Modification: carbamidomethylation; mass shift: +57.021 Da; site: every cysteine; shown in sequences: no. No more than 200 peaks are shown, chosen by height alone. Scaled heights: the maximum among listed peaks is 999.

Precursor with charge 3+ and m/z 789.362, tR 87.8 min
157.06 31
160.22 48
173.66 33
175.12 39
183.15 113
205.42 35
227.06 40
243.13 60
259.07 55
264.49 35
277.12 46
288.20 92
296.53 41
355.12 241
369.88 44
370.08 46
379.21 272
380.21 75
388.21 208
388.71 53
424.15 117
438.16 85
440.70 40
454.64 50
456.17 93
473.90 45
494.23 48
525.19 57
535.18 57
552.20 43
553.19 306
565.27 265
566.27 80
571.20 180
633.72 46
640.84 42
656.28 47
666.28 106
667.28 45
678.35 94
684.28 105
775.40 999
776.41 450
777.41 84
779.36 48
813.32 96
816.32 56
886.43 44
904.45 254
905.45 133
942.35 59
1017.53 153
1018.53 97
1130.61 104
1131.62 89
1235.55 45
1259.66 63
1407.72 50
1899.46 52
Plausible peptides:
1) [Gln->pyro-Glu]-QDQTDIEM[Oxidation]FELLEPIADGFR	almost certain
Modified residues: cyclisation to pyroglutamate on the N-terminus and oxidation on M8; Formula: C104H156N24O37S; Theoretical neutral mass: 2365.0784 Da; Share of listed intensity explained: 81%; Backbone bonds with an ion: 16 of 19; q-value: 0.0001; Stretches of unproven order: Q1-D2, M8-F9, G18-F19
Annotated peaks: 175.12 y1; 379.21 y3; 494.23 y4; 565.27 y5; 678.35 y6; 775.40 y7; 388.21 y7^2; 904.45 y8; 1017.53 y9; 1130.61 y10; 1259.66 y11; 227.06 b2; 355.12 b3; 456.17 b4; 571.20 b5; 684.28 b6; 813.32 b7; 886.43 y8-18; 438.16 b4-18; 553.19 b5-18; 666.28 b6-18; 942.35 b8-18; 656.28 a6; 243.13 internal-IE; 277.12 internal-FE; 424.15 internal-EM[Oxidation]F; 380.21 y3 13C; 388.71 y7^2 13C; 566.27 y5 13C; 667.28 b6-18 13C; 776.41 y7 13C; 777.41 y7 13C2; 905.45 y8 13C; 1018.53 y9 13C; 1131.62 y10 13C

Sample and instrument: The protease here was trypsin. MS instrument: Orbitrap Fusion Lumos | fragmentation: HCD.